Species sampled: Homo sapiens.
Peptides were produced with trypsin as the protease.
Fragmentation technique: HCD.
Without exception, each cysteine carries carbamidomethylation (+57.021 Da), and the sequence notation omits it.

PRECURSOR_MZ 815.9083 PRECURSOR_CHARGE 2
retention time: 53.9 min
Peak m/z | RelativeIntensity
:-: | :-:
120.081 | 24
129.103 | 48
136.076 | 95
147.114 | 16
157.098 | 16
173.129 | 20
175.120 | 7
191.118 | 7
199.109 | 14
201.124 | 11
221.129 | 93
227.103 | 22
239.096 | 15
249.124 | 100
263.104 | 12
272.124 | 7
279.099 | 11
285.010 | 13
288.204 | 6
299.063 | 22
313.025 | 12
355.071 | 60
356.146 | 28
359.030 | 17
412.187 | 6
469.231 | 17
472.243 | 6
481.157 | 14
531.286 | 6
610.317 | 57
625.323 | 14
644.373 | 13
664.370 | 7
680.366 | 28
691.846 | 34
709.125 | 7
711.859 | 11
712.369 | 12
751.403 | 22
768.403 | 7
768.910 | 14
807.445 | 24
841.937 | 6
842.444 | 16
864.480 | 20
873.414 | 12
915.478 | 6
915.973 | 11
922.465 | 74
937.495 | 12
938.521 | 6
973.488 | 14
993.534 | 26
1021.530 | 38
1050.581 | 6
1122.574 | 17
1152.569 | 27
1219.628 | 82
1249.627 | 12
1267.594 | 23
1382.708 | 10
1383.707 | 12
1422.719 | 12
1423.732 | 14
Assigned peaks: 120.081 = Imm-F | 129.103 = y1-H2O | 136.076 = Imm-Y | 147.114 = y1 | 173.129 = internal IS-CO | 199.109 = internal PE-CO | 201.124 = internal IS | 221.129 = a2 | 227.103 = internal PE | 249.124 = b2 | 356.146 = internal PEE | 412.187 = b3 | 469.231 = internal PEEI | 610.317 = y11^2+ | 664.370 = y6 | 691.846 = y12^2+ | 751.403 = y7 | 864.480 = y8 | 993.534 = y9 | 1122.574 = y10 | 1219.628 = y11
Peptide call: TFYPEEISSMVLSK
Estimated probability: 99%
PTMs: none; Elemental formula: C74H115N15O24S; Calculated mass: 1629.7960 Da; Error: +3.7 ppm; Explained intensity: 53%; Bonds covered: 8 of 13; Measured neutral mass: 1629.802 Da; Order taken from the database: T1-F2, S9-S13